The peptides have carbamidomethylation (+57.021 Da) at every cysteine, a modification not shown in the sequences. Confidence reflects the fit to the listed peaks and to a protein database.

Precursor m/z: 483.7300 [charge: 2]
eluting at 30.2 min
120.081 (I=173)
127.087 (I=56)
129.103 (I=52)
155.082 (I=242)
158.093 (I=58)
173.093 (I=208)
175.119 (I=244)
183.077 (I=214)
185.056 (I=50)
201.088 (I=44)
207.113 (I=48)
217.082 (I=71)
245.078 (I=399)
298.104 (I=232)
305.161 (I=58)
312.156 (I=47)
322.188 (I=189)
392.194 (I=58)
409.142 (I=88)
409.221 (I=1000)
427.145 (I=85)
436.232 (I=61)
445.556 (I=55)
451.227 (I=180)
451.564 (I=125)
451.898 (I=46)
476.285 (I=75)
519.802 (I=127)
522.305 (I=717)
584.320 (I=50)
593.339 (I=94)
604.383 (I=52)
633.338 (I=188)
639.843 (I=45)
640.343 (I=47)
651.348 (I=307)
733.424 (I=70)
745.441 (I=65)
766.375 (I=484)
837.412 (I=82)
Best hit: EADELSFR - 99%
Mods: none
Formula: C41H63N11O16
Protein: Protein kinase C and casein kinase substrate in neurons protein 3 (PACSIN3, Q9UKS6)
Residues: 378-385
Organism: Homo sapiens
Measured neutral mass: 965.445 Da
Stretches of unproven order: none
Assignments: imm. F at 120.08; y(1)-17 at 158.09; a(2) at 173.09; y(1) at 175.12; b(2)-18 at 183.08; b(2) at 201.09; int DE-28 at 217.08; int DE at 245.08; b(3)-18 at 298.10; y(2)-17 at 305.16; y(2) at 322.19; y(3)-17 at 392.19; y(3) at 409.22; b(4)-18 at 427.15; y(4) at 522.31; y(5)-18 at 633.34; y(5) at 651.35; y(6) at 766.38; y(7) at 837.41

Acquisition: Sample organism: Homo sapiens. The data were collected using HCD fragmentation.